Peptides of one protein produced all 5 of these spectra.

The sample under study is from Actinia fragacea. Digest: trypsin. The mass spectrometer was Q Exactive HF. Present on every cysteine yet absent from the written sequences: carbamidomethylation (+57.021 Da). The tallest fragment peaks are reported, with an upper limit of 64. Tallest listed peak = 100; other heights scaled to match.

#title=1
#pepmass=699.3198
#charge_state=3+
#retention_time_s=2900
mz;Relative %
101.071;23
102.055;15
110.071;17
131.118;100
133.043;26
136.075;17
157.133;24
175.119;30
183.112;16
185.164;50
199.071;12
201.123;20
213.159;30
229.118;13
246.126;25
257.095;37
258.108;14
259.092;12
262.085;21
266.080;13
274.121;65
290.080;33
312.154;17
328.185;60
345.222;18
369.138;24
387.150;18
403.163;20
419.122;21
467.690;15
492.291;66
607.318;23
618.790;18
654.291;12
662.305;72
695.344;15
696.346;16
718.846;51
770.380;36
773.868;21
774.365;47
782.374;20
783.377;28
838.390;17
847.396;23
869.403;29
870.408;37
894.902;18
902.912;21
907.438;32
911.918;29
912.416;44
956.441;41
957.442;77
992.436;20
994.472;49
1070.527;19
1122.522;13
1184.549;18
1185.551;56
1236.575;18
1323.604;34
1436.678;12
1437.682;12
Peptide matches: {"LCEEQLSNQSHYDFGLR": 0.99}
Annotated peaks: 101.071 [immonium Q] | 102.055 [immonium E] | 110.071 [immonium H] | 133.043 [immonium C(cam)] | 136.075 [immonium Y] | 175.119 [y1] | 183.112 [int(LS-H2O)] | 201.123 [int(LS)] | 246.126 [a2] | 258.108 [int(EQ)] | 259.092 [int(EE)] | 262.085 [int(CE-CO)] | 274.121 [b2] | 290.080 [int(CE)] | 345.222 [y3] | 369.138 [int(EEQ-H2O)] | 387.150 [int(EEQ)] | 403.163 [b3] | 419.122 [int(CEE)] | 492.291 [y4] | 607.318 [y5] | 618.790 [y10^2] | 662.305 [y11^2] | 718.846 [y12^2] | 770.380 [y6] | 773.868 [y13-H2O^2] | 774.365 [y13-NH3^2] | 838.390 [y14-H2O^2] | 847.396 [y14^2] | 902.912 [y15-H2O^2] | 907.438 [y7] | 911.918 [y15^2] | 912.416 [y15^2 13C] | 994.472 [y8] | 1122.522 [y9] | 1236.575 [y10] | 1323.604 [y11] | 1436.678 [y12] | 1437.682 [y12 13C]

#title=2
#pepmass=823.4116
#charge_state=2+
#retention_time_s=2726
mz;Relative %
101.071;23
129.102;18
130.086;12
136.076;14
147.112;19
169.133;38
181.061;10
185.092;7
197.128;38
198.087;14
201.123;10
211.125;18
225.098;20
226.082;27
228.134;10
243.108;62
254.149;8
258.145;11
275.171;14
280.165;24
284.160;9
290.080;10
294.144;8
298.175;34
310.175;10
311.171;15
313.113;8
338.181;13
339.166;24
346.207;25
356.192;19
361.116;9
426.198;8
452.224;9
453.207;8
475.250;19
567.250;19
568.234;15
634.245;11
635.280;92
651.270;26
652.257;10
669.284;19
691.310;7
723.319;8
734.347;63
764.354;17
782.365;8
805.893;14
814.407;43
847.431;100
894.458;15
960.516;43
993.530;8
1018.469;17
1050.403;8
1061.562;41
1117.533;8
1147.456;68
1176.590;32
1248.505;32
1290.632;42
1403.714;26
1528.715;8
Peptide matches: {"QNLNDTILVCEAQK": 0.99}
Annotated peaks: 101.071 [a1] | 129.102 [y1-H2O] | 130.086 [y1-NH3] | 147.112 [y1] | 225.098 [b2-H2O] | 226.082 [b2-NH3] | 228.134 [int(NL)] | 243.108 [b2] | 258.145 [y2-NH3] | 275.171 [y2] | 290.080 [int(CE)] | 338.181 [b3-H2O] | 339.166 [b3-NH3] | 346.207 [y3] | 356.192 [b3] | 361.116 [int(CEA)] | 452.224 [b4-H2O] | 453.207 [b4-NH3] | 475.250 [y4] | 567.250 [b5-H2O] | 568.234 [b5-NH3] | 635.280 [y5] | 669.284 [b6-NH3] | 734.347 [y6] | 782.365 [b7-NH3] | 814.407 [prec-H2O^2] | 847.431 [y7] | 894.458 [b8-H2O] | 960.516 [y8] | 993.530 [b9-H2O] | 1061.562 [y9] | 1176.590 [y10] | 1290.632 [y11] | 1403.714 [y12]

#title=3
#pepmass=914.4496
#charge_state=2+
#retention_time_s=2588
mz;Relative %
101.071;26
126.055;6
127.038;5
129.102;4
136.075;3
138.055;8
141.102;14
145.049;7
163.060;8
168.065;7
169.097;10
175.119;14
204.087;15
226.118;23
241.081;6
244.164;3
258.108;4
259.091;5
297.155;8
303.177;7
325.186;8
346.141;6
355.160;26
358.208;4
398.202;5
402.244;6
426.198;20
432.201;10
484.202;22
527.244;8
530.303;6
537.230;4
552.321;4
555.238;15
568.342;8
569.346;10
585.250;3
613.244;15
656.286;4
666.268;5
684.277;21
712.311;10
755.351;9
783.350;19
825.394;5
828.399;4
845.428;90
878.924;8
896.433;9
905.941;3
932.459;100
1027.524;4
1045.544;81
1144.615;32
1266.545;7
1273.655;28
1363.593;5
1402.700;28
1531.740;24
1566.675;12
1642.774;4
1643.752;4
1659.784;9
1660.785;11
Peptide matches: {"APQEEEVLSPSMQVQR": 0.99}
Annotated peaks: 101.071 [immonium Q] | 141.102 [a2] | 169.097 [b2] | 175.119 [y1] | 226.118 [int(PQ)] | 241.081 [int(EE-H2O)] | 258.108 [int(QE)] | 259.091 [int(EE)] | 297.155 [b3] | 303.177 [y2] | 355.160 [int(PQE)] | 398.202 [a4] | 402.244 [y3] | 426.198 [b4] | 484.202 [int(PQEE)] | 527.244 [a5] | 530.303 [y4] | 537.230 [b5-H2O] | 555.238 [b5] | 613.244 [int(PQEEE)] | 656.286 [a6] | 666.268 [b6-H2O] | 684.277 [b6] | 712.311 [int(PQEEEV)] | 755.351 [a7] | 783.350 [b7] | 828.399 [y7-NH3] | 845.428 [y7] | 878.924 [y15^2] | 896.433 [b8] | 905.941 [prec-NH3^2] | 932.459 [y8] | 1027.524 [y9-H2O] | 1045.544 [y9] | 1144.615 [y10] | 1273.655 [y11] | 1402.700 [y12] | 1531.740 [y13] | 1642.774 [y14-NH3] | 1659.784 [y14] | 1660.785 [y14 13C]

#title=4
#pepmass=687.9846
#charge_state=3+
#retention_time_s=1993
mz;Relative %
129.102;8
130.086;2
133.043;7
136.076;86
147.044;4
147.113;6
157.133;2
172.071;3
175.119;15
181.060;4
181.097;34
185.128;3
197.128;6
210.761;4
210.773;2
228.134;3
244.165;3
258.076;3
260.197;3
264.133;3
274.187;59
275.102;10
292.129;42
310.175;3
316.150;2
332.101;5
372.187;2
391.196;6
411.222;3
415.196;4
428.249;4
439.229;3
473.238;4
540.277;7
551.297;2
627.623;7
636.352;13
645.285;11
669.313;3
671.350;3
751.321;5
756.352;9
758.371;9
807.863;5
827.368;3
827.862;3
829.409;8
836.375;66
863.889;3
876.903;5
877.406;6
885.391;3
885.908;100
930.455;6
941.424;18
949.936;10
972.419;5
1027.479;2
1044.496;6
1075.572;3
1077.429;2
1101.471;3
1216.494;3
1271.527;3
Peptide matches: {"YQVGLERDESESETTYR": 0.99}
Annotated peaks: 136.076 [immonium Y] | 175.119 [y1] | 228.134 [int(QV)] | 264.133 [a2] | 275.102 [b2-NH3] | 292.129 [b2] | 391.196 [b3] | 439.229 [y3] | 540.277 [y4] | 645.285 [b11-NH3^2] | 669.313 [y5] | 751.321 [y12^2] | 756.352 [y6] | 807.863 [y13^2] | 827.368 [y14-H2O^2] | 827.862 [y14-NH3^2] | 836.375 [y14^2] | 876.903 [y15-H2O^2] | 877.406 [y15-H2O^2 13C] | 885.391 [y7] | 885.908 [y15^2] | 941.424 [y16-NH3^2] | 949.936 [y16^2] | 972.419 [y8] | 1101.471 [y9] | 1216.494 [y10]

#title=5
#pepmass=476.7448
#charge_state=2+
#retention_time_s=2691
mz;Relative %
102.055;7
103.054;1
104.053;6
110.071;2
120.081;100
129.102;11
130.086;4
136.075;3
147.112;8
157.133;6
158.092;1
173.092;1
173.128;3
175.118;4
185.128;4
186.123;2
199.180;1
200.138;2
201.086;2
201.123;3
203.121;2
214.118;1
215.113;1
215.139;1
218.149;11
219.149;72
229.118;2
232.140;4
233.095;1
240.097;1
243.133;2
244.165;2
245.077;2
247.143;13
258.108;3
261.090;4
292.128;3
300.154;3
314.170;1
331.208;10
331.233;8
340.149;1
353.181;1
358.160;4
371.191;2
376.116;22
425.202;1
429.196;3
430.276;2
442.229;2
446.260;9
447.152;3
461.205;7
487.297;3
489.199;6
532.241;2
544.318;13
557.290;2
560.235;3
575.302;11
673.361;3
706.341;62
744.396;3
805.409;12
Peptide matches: {"FVMEDLAK": 0.99}
Annotated peaks: 102.055 [immonium E] | 104.053 [immonium M] | 120.081 [immonium F] | 129.102 [y1-H2O] | 130.086 [y1-NH3] | 147.112 [y1] | 157.133 [int(LA-CO)] | 185.128 [int(LA)] | 200.138 [y2-H2O] | 201.123 [y2-NH3] | 218.149 [y2] | 219.149 [a2] | 229.118 [int(DL)] | 233.095 [int(ME-CO)] | 245.077 [int(ED)] | 247.143 [b2] | 261.090 [int(ME)] | 300.154 [int(DLA)] | 331.233 [y3] | 340.149 [int(EDL-H2O)] | 358.160 [int(EDL)] | 376.116 [int(MED)] | 429.196 [int(EDLA)] | 446.260 [y4] | 489.199 [int(MEDL)] | 557.290 [y5-H2O] | 575.302 [y5] | 706.341 [y6] | 805.409 [y7]

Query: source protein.
Dynein heavy chain, cytoplasmic (LOC116299720, A0A6P8I8B9, Actinia tenebrosa).